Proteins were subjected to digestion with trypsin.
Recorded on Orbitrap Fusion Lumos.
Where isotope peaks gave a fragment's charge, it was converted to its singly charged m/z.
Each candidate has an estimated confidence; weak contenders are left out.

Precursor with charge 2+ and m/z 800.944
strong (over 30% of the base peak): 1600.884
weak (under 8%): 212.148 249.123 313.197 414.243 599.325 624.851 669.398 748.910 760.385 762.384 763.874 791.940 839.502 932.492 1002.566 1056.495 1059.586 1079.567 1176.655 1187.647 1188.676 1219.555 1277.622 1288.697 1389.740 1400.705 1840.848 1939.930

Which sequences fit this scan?
#1 LR[Label:13C(6)15N(4)]EIFGLYGQTTGK[Label:13C(6)15N(2)] (99%)

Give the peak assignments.
212.148	y2
313.197	y3
414.243	y4
599.325	y6
762.384	y7
932.492	y9
1079.567	y10
669.398	b5
839.502	b7
1002.566	b8
1059.586	b9
1187.647	b10
1288.697	b11
1389.740	b12
791.940	precursor-H2O 2+
1600.884	precursor